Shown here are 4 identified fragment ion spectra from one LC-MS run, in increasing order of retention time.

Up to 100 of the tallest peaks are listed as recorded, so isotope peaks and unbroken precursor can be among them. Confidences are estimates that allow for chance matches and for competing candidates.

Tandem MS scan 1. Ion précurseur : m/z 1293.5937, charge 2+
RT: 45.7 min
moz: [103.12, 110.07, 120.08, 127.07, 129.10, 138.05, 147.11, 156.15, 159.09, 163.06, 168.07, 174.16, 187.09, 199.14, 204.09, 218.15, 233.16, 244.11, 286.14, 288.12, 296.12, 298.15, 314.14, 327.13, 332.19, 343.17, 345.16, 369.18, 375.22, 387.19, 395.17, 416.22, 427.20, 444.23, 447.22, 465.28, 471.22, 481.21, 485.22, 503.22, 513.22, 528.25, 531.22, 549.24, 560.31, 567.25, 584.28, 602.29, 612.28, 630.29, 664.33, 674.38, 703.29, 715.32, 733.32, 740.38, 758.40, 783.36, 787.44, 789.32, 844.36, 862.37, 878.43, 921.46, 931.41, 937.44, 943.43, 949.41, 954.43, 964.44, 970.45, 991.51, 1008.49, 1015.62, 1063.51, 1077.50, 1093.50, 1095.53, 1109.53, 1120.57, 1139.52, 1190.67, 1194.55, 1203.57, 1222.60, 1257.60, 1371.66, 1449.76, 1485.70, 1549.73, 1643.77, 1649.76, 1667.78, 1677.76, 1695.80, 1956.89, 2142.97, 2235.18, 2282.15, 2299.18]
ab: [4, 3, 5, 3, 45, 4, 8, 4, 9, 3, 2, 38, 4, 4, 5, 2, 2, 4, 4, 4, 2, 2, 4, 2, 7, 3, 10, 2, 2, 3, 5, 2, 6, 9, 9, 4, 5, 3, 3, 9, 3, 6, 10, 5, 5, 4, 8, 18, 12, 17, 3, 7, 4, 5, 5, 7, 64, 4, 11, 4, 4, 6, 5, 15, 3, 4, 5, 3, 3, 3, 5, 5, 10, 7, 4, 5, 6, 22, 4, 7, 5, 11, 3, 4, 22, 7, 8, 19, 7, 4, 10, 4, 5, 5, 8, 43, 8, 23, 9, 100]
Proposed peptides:
  VGETGWPTDGTNFESSYPTLDNAK | fairly confident, 90%
Modified residues: none
Peak annotations: 147.11 y1; 218.15 y2; 332.19 y3; 447.22 y4; 560.31 y5; 758.40 y7; 921.46 y8; 1008.49 y9; 1095.53 y10; 1371.66 y12; 1485.70 y13; 1643.77 y15; 1956.89 y18; 2142.97 y19; 286.14 b3; 387.19 b4; 630.29 b6; 740.38 y7-H2O; 970.45 y18-NH3++; 369.18 b4-H2O; 612.28 b6-H2O; 129.10 a2; 602.29 a6; 288.12 int. GET; 345.16 int. TGW; 120.08 imm(F); 159.09 imm(W)

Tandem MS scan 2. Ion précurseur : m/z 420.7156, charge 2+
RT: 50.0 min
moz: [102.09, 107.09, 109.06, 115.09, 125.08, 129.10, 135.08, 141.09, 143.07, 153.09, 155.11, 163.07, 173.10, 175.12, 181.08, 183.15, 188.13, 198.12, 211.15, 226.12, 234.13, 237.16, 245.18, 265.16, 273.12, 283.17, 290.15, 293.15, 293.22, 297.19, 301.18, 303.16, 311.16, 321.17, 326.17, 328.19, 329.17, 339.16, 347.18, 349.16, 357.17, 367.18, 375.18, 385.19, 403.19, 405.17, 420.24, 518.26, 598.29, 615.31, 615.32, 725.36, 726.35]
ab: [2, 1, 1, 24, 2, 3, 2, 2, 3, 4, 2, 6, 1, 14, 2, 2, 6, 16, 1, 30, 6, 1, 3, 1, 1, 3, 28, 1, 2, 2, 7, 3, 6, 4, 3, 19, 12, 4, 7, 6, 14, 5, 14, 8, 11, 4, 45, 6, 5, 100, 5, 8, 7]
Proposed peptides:
  PQPLDDR | confident, 99%
Modified residues: none
Peak annotations: 175.12 y1; 290.15 y2; 405.17 y3; 518.26 y4; 615.31 y5; 226.12 b2; 273.12 y2-NH3; 598.29 y5-NH3; 725.36 y6-H2O; 726.35 y6-NH3; 198.12 a2; 326.17 int. PLD

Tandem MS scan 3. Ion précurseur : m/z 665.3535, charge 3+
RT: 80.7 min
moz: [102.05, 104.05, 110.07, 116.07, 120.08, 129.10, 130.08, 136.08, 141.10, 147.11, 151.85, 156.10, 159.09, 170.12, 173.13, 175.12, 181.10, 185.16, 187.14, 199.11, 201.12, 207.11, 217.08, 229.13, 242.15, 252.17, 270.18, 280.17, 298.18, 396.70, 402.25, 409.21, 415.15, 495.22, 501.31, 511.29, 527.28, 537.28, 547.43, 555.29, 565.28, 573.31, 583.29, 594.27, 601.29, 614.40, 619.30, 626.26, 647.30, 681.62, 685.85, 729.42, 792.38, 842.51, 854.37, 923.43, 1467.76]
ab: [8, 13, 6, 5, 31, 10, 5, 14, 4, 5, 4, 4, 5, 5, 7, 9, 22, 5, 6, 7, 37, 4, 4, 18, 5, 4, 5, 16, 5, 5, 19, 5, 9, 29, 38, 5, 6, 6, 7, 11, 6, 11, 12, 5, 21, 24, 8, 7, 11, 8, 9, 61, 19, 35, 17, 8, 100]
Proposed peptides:
  DIPTVPPANDMLDIVLNR as its M+1 isotope | fairly confident, 90%
Modified residues: none
Peak annotations: 175.12 y1; 402.25 y3; 501.31 y4; 614.40 y5; 729.42 y6; 842.51 y7; 685.85 y12++; 1467.76 y13; 409.21 b4-H2O; 201.12 a2; 298.18 a3; 181.10 int. PT-H2O; 199.11 int. PT; 495.22 int. PPAND; 626.26 int. PPANDM; 104.05 imm(M)

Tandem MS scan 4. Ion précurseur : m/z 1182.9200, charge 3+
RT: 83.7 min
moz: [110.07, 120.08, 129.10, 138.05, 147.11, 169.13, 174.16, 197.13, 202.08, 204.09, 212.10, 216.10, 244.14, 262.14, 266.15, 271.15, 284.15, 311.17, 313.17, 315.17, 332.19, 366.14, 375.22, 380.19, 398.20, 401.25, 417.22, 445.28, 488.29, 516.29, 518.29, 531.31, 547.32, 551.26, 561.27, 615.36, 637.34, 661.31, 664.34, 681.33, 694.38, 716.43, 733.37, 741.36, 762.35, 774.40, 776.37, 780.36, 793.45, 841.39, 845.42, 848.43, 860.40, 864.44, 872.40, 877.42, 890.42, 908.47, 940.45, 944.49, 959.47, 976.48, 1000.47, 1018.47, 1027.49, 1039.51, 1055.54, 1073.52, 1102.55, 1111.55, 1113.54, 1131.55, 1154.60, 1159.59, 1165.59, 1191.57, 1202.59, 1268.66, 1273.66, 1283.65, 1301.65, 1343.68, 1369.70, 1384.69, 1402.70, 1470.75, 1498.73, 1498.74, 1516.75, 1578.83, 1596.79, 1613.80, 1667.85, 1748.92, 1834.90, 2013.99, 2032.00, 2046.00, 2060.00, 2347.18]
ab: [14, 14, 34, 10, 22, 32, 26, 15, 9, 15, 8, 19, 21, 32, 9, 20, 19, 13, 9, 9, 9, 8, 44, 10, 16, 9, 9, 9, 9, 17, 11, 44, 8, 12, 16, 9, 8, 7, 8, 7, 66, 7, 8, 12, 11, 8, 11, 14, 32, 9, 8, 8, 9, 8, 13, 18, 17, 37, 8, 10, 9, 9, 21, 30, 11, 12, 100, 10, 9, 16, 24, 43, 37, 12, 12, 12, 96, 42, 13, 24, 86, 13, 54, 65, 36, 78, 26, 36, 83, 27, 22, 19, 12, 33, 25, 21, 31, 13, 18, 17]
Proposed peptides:
  EN[Deamidated]LFFTHQLAVTNPVSNYTTNVFDVYGVIDK | fairly confident, 95%
Modified residues: deamidation on N2
Peak annotations: 147.11 y1; 262.14 y2; 375.22 y3; 531.31 y5; 694.38 y6; 793.45 y7; 908.47 y8; 1055.54 y9; 1154.60 y10; 1268.66 y11; 1369.70 y12; 1470.75 y13; 1834.90 y16; 1018.47 b8; 1131.55 b9; 1202.59 b10; 1301.65 b11; 1402.70 b12; 1516.75 b13; 1613.80 b14; 129.10 y1-H2O; 2013.99 y18-NH3; 872.40 b7-H2O; 1113.54 b9-H2O; 1283.65 b11-H2O; 1384.69 b12-H2O; 1498.73 b13-H2O; 848.43 b15-NH3++; 2060.00 b18-NH3; 1273.66 a11; 202.08 int. SN; 212.10 int. NP; 216.10 int. TN; 311.17 int. NPV; 315.17 int. VTN; 398.20 int. NPVS; 561.27 int. PVSNY; 110.07 imm(H); 120.08 imm(F)

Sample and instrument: The enzyme used for digestion was trypsin.